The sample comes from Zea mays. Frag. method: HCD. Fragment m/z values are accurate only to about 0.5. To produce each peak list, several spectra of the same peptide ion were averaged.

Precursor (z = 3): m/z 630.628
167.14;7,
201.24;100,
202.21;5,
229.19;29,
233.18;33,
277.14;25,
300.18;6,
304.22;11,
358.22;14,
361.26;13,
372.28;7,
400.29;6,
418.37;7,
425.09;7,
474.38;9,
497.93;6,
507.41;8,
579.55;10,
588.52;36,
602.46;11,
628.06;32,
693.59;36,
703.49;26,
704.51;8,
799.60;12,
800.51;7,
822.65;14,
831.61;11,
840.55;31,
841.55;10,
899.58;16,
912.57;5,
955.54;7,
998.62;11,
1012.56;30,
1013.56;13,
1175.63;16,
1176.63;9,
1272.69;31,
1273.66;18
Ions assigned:
* 201.24 = a2
* 229.19 = b2
* 304.22 = y2
* 358.22 = b3
* 361.26 = y3
* 425.09 = y11+++
* 474.38 = y4
* 497.93 = y9-H2O++
* 579.55 = y10-H2O++
* 588.52 = y10++
* 602.46 = y5
* 628.06 = y11-H2O++
* 693.59 = y12++
* 703.49 = y6
* 704.51 = y6 iso1
* 822.65 = y14-H2O++
* 831.61 = y14++
* 840.55 = y7
* 841.55 = y7 iso1
* 955.54 = y8
* 1012.56 = y9
* 1013.56 = y9 iso1
* 1175.63 = y10
* 1176.63 = y10 iso1
* 1272.69 = y11
* 1273.66 = y11 iso1
Best candidate: DLEM[Oxidation]LPYGDHTQIGER
Confidence in the match: almost certain
Cleavages seen: 13 of 15